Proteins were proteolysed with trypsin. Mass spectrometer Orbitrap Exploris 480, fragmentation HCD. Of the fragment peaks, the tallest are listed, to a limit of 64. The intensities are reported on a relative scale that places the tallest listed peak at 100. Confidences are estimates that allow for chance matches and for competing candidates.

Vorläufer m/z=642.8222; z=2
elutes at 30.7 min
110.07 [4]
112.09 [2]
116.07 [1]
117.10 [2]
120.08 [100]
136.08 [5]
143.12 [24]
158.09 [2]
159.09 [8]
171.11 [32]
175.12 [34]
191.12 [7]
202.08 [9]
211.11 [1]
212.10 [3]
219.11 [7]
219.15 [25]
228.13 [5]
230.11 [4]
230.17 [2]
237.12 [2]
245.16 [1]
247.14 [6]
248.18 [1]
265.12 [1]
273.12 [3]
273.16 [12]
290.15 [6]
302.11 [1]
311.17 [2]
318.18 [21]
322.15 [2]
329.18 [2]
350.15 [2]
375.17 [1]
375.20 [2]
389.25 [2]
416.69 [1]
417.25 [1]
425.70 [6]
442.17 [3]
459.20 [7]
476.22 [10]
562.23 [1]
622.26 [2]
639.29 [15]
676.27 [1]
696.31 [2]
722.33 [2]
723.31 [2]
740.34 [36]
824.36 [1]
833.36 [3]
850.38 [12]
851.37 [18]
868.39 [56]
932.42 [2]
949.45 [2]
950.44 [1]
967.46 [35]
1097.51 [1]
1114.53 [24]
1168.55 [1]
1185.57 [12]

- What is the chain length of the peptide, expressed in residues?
  Residues: 10.

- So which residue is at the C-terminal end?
  R = arginine.

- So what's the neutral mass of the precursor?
  In daltons, 1283.630, from (m/z − 1.00728) × 2.

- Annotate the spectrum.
  y1 +R at 175.12, y2 +D at 290.15, y3 +W at 476.22, y4 +Y at 639.29, y5 +T at 740.34, y6 +Q at 868.39, y7 +V at 967.46, y8 +F at 1114.53, y9 +A at 1185.57, b2 +VA at 171.11, b3 +F at 318.18, b4 +V at 417.25, y1-NH3 at 158.09, y2-NH3 at 273.12, y3-NH3 at 459.20, y4-NH3 at 622.26, y5-H2O at 722.33, y5-NH3 at 723.31, y6-H2O at 850.38, y6-NH3 at 851.37, y6-H2O++ at 425.70, y7-H2O at 949.45, y7-NH3 at 950.44, y8-NH3 at 1097.51, y9-NH3 at 1168.55, a2 at 143.12, a4 at 389.25, AF-CO internal at 191.12, QT-H2O internal at 212.10, AF internal at 219.11, FV-CO internal at 219.15, VQ internal at 228.13, QT internal at 230.11, TY-CO internal at 237.12, FV internal at 247.14, TY internal at 265.12, WD internal at 302.11, VQT-H2O internal at 311.17, YW-CO internal at 322.15, VQT internal at 329.18, YW internal at 350.15, FVQ internal at 375.20, imm R-NH3 at 112.09, imm F at 120.08, imm Y at 136.08, imm W at 159.09

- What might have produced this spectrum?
  VAFVQTYWDR 0.99